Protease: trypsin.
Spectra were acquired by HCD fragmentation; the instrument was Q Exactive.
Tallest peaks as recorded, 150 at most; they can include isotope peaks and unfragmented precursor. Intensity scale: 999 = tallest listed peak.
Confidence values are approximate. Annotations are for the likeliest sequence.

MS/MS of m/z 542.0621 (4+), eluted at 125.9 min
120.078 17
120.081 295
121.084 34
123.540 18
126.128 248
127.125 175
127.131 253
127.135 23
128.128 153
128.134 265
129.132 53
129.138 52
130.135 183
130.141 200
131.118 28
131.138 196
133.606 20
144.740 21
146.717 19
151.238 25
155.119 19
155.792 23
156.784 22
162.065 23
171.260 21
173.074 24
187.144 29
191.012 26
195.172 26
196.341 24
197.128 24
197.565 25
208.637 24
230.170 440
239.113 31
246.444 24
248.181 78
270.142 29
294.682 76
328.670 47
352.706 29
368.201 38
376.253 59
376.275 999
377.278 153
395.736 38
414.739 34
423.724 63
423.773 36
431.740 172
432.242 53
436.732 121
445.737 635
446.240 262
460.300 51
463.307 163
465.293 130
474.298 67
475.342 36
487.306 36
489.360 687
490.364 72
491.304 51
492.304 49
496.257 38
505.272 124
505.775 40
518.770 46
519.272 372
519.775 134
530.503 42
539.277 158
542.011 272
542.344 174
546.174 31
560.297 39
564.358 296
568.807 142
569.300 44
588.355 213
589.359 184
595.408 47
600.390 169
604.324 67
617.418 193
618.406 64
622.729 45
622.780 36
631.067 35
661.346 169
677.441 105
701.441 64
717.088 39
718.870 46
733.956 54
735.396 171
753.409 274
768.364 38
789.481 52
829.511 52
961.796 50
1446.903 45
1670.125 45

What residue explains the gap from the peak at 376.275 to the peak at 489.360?
With a residue mass of 113.084, leucine or isoleucine (L/I) matches the gap of 113.085.

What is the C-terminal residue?
The residue is lysine (K).

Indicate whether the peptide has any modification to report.
Yes. On the peptide: a TMT 6/10/11-plex tag on the N-terminus and a TMT 6/10/11-plex tag on K15.

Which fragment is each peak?
120.081 [immonium F], 121.084 [immonium F 13C], 126.128 [reporter], 127.125 [reporter], 127.131 [reporter], 127.135 [reporter], 128.128 [reporter], 128.134 [reporter], 129.132 [reporter], 129.138 [reporter], 130.135 [reporter], 130.141 [reporter], 131.138 [reporter], 230.170 [whole tag], 239.113 [int TH], 270.142 [b3^2], 368.201 [b5-H2O^2], 376.275 [y1], 377.278 [y1 13C], 436.732 [b6-H2O^2], 445.737 [b6^2], 446.240 [b6^2 13C], 489.360 [y2], 490.364 [y2 13C], 519.272 [b7^2], 519.775 [b7^2 13C], 539.277 [b3], 568.807 [b8^2], 600.390 [y3-NH3], 604.324 [b9^2], 617.418 [y3], 661.346 [b10^2], 735.396 [b5-H2O], 753.409 [b5]

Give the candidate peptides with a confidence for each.
[TMT6plex]-HGDLTHFVANNLQLK[TMT6plex] 99%